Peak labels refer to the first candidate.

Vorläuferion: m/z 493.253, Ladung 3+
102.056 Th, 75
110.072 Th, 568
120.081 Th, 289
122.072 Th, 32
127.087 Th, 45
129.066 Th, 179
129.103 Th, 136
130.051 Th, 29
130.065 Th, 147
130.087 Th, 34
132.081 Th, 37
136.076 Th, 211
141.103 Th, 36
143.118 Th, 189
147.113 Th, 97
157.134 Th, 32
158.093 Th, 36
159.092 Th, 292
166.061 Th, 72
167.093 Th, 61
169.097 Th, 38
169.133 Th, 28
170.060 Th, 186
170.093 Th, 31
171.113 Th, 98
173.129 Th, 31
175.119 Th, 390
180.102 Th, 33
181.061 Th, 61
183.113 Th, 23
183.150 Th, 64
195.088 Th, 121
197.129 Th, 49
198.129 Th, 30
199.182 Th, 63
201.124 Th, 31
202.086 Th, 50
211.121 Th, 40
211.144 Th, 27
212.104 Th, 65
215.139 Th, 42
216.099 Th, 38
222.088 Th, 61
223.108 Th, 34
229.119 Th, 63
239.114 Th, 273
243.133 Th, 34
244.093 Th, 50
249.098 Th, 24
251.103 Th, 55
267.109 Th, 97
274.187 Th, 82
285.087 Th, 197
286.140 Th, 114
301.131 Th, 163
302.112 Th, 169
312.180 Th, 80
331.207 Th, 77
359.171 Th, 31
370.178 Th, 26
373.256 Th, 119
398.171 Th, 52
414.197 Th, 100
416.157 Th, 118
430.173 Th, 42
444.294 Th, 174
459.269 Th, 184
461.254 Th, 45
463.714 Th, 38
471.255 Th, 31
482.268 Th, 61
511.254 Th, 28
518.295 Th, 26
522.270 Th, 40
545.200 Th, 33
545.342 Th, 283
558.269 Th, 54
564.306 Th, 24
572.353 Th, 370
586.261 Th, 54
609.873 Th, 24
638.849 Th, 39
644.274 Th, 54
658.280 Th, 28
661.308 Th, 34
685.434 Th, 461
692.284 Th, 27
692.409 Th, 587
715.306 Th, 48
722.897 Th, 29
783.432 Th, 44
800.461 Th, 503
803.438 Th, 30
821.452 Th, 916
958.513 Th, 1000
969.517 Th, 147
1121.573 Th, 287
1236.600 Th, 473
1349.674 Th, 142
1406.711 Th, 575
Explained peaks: 958.513 (y_8), 821.452 (y_7), 692.409 (y_6), 1406.711 (y_12), 110.072 (H immonium), 1236.600 (y_10), 175.119 (y_1), 120.081 (F immonium), 1121.573 (y_9), 545.342 (y_5), 239.114 (HE-CO internal), 136.076 (Y immonium), 143.118 (GL-CO internal), 129.066 (b_2), 444.294 (y_4), 301.131 (YH internal), 1349.674 (y_11), 373.256 (y_3), 416.157 (DYH internal), 286.140 (GLD internal), 171.113 (GL internal), 267.109 (HE internal), 274.187 (y_2), 102.056 (E immonium), 229.119 (LD internal), 430.173 (YHE internal), 158.093 (y_1-NH3), 545.200 (DYHE internal), 201.124 (LD-CO internal), 803.438 (y_7-H2O), 249.098 (HE-H2O internal)
Possible identities:
1. AGLDYHEFTAVVR [99%]
Formula: C67H100N18O20 | Bond coverage: 12 of 12 | Protein: tRNA (cytidine(34)-2'-O)-methyltransferase (trmL, A0ABD0BWY2) | Position in protein: 47-59 | Organism: Enterobacter cloacae | Neutral mass: 1476.737 Da | Order taken from the database: none

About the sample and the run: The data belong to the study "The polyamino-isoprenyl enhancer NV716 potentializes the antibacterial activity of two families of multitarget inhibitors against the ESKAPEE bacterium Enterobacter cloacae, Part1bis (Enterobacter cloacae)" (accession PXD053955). The sample comes from Enterobacter cloacae. Experimental condition: strain: ATCC 23355; material: cell lysate; extract: streptavidin enrichment of click-labelled proteins. Protein cleavage by trypsin. The instrument in this experiment was Q Exactive Plus. Note that fragments of known charge are reported as if singly charged.